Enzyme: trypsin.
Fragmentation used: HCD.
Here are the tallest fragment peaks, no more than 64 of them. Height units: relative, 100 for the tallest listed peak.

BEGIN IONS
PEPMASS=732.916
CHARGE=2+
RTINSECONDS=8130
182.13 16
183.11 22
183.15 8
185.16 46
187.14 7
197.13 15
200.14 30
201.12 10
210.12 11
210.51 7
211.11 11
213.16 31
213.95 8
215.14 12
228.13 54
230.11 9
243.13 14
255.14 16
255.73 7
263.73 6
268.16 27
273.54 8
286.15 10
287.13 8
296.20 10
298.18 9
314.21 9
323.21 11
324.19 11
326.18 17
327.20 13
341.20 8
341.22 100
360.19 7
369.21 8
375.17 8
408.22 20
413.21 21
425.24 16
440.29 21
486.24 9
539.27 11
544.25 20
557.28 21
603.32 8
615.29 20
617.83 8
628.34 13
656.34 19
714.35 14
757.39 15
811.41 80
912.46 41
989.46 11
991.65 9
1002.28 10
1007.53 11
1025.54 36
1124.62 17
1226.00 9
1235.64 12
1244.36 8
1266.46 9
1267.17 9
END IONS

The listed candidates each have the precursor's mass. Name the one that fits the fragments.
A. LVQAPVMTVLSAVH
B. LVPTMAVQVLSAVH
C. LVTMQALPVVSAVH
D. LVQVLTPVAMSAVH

Best fit: D
In terms of matched b and y ions, the counts are 6 for A, 4 for B, 5 for C and 13 for D.

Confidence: 0.99
Peak identities:
a2	185.16
LT-28 internal	187.14
PV internal	197.13
VQ-28 internal	200.14
b2	213.16
LT internal	215.14
VQ internal	228.13
y2	255.14
PVA internal	268.16
VLT-18 internal	296.20
TPV internal	298.18
VLT internal	314.21
b3-18	323.21
b3-17	324.19
y3	326.18
VQV internal	327.20
b3	341.22
TPVA internal	369.21
y4	413.21
b4	440.29
PVAMS internal	486.24
y5	544.25
PVAMSA internal	557.28
y6	615.29
y12-18^2	617.83
y7	714.35
y8	811.41
y9	912.46
y10-18	1007.53
y10	1025.54
y11	1124.62
y12-17	1235.64